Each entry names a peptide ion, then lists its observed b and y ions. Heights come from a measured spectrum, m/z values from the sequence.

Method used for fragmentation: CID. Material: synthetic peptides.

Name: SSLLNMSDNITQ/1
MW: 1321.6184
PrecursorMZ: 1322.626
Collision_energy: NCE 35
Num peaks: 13
401.24 1 b_4
646.32 4 b_6
677.31 3 y_6
733.35 2 b_7
808.35 4 y_7
848.38 6 b_8
922.39 9 y_8
962.42 11 b_9
1035.48 7 y_9
1075.51 100 b_10
1148.56 8 y_10
1176.56 33 b_11
1235.59 2 y_11

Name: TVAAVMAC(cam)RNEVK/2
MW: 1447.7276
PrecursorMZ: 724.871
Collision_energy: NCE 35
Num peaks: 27
246.18 12 y_2
272.16 21 b_3
343.20 18 b_4
375.22 8 y_3
403.20 9 y_6(2+)
442.27 21 b_5
489.27 13 y_4
504.24 16 y_8(2+)
573.31 33 b_6
589.29 44 y_10(2+)
602.28 33 b_11(2+)
624.81 100 y_11(2+)
644.34 28 b_7
645.37 39 y_5
651.82 48 b_12(2+)
674.35 54 y_12(2+)
804.37 5 b_8
805.40 63 y_6
876.44 40 y_7
960.48 27 b_9
1007.48 60 y_8
1074.52 17 b_10
1106.54 18 y_9
1177.58 6 y_10
1203.56 58 b_11
1248.62 13 y_11
1302.63 48 b_12

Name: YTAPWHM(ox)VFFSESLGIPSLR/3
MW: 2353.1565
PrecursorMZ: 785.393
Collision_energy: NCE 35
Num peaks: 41
236.65 1 y_4(2+)
265.12 1 b_2
288.20 1 y_2
293.19 1 y_5(2+)
336.16 1 b_3
375.24 1 y_3
433.21 1 b_4
452.19 1 b_7(2+)
472.29 94 y_4
486.28 1 y_9(2+)
501.73 1 b_8(2+)
575.26 2 b_9(2+)
585.37 26 y_5
619.29 1 b_5
642.39 100 y_6
648.80 2 b_10(2+)
692.31 5 b_11(2+)
726.40 1 y_13(2+)
755.48 11 y_7
756.35 10 b_6
756.83 10 b_12(2+)
800.35 7 b_13(2+)
842.51 14 y_8
868.45 4 y_15(2+)
903.38 1 b_7
961.49 3 y_16(2+)
971.55 10 y_9
1002.45 3 b_8
1010.01 1 y_17(2+)
1033.99 1 b_18(2+)
1045.53 1 y_18(2+)
1058.58 3 y_10
1090.53 2 b_19(2+)
1149.52 2 b_9
1205.65 1 y_11
1296.59 2 b_10
1352.72 1 y_12
1383.62 1 b_11
1512.66 1 b_12
1599.69 1 b_13
1712.78 1 b_14

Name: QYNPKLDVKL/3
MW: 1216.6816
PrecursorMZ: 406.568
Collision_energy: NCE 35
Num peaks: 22
132.10 12 y_1
180.14 2 y_3(2+)
260.20 8 y_2
292.13 5 b_2
294.19 19 y_5(2+)
316.16 3 b_5(2+)
358.24 8 y_6(2+)
359.27 100 y_3
406.77 3 y_7(2+)
430.22 28 b_7(2+)
463.79 51 y_8(2+)
474.29 19 y_4
479.75 4 b_8(2+)
503.22 1 b_4
543.80 31 b_9(2+)
545.32 10 y_9(2+)
587.38 22 y_5
631.32 2 b_5
715.47 1 y_6
812.52 1 y_7
859.43 1 b_7
958.50 1 b_8

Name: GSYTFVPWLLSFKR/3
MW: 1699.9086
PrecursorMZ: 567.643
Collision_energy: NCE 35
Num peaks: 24
175.12 1 y_1
269.16 2 y_4(2+)
303.21 1 y_2
308.12 3 b_3
325.70 2 y_5(2+)
382.24 1 y_6(2+)
409.17 17 b_4
450.28 2 y_3
475.28 2 y_7(2+)
523.81 26 y_8(2+)
537.31 6 y_4
556.24 80 b_5
573.35 14 y_9(2+)
646.88 59 y_10(2+)
650.40 4 y_5
655.31 2 b_6
697.40 100 y_11(2+)
752.36 1 b_7
763.48 4 y_6
778.93 55 y_12(2+)
949.56 2 y_7
1046.61 1 y_8
1051.52 1 b_9
1398.71 1 b_12